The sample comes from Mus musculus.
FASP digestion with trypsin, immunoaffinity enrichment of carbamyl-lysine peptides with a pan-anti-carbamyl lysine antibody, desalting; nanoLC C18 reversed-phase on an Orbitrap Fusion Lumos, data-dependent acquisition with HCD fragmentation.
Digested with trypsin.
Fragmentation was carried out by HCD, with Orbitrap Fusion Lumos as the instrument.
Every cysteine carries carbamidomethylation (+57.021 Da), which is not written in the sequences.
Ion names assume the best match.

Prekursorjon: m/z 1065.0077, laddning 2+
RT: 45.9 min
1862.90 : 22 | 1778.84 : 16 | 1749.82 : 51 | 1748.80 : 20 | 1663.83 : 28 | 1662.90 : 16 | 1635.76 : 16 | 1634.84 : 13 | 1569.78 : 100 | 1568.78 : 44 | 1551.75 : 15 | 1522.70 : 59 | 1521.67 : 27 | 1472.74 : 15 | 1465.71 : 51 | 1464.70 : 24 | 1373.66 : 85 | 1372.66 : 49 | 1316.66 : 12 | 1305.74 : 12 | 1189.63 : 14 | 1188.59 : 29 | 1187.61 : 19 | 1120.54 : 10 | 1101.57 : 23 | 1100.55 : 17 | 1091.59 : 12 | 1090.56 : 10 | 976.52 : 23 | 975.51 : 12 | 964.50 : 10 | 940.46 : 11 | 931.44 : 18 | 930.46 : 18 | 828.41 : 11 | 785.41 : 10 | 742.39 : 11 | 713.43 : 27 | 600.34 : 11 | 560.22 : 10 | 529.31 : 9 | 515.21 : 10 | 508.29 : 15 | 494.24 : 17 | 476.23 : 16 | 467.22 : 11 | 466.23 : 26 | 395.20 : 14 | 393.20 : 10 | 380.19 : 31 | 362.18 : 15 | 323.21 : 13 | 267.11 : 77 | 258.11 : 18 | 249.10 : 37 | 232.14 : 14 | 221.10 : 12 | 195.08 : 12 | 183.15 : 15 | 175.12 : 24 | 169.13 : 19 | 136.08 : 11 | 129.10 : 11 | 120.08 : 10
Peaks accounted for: nothing assigned
Interpretation: not identified
Precursor neutral mass: 2128.001 Da